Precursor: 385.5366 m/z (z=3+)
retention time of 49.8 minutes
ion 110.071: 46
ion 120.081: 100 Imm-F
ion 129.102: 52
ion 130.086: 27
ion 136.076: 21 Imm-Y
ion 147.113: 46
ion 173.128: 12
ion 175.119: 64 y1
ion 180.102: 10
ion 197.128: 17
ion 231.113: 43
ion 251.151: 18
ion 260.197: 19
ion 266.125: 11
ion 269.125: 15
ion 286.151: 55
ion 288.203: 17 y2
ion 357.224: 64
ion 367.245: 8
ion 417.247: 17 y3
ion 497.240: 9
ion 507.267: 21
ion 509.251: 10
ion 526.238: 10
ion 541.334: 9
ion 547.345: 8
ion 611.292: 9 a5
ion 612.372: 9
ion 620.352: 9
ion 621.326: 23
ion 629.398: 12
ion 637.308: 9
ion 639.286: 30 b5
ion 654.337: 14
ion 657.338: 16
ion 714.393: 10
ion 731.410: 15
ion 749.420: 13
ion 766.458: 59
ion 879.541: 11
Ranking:
* FRDYGVEIR: very high, 98%
Formula: C52H79N15O15
Mass error: -0.0 ppm
Intensity explained: 27%
Bond coverage: 4 of 8
Observed mass: 1153.588 Da
Residues the ladder does not order: F1-G5

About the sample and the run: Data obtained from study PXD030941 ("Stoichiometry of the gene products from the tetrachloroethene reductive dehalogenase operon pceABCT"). Enzyme used for proteolysis: trypsin. The instrument in this experiment was Orbitrap Exploris 480.